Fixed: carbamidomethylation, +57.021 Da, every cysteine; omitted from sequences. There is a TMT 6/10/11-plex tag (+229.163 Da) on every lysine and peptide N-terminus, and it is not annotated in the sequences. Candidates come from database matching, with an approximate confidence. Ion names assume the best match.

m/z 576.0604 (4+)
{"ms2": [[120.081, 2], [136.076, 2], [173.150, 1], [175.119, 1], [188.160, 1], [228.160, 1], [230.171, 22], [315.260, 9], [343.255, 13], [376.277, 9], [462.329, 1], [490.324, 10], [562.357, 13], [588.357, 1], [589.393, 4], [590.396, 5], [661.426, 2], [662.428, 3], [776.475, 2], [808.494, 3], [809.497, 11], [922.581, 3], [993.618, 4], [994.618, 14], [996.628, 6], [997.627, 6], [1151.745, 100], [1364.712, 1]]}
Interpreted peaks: {"175.119": "y1", "1364.712": "y12", "588.357": "b4", "120.081": "immonium F", "136.076": "immonium Y", "230.171": "cleaved tag"}
Sequence: SLASVSYAAVDFFRPSAQR
Posterior probability: 60%
Runners-up: nothing close

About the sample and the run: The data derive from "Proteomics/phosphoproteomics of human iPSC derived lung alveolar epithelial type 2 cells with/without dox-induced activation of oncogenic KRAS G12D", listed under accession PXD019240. Origin (species): Homo sapiens. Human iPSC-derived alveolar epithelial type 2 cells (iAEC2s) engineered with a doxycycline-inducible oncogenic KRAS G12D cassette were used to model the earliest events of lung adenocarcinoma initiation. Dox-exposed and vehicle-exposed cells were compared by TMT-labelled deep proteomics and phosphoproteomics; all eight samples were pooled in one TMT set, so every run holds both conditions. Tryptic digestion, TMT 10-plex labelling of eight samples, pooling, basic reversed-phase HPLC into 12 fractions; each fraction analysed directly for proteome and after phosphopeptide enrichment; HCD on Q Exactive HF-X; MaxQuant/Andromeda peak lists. The sample: strain: iPSC line with NKX2-1 GFP and SFTPC tdTomato reporters; material: iPSC-derived alveolar epithelial type 2 cells; genotype: doxycycline-inducible KRAS G12D in AAVS1; extract: whole proteome; tmt mix: doxycycline vs vehicle. Proteolysis was carried out with trypsin. The instrument was Q Exactive HF-X. Fragments with a clear isotope pattern were recalculated as singly charged ions.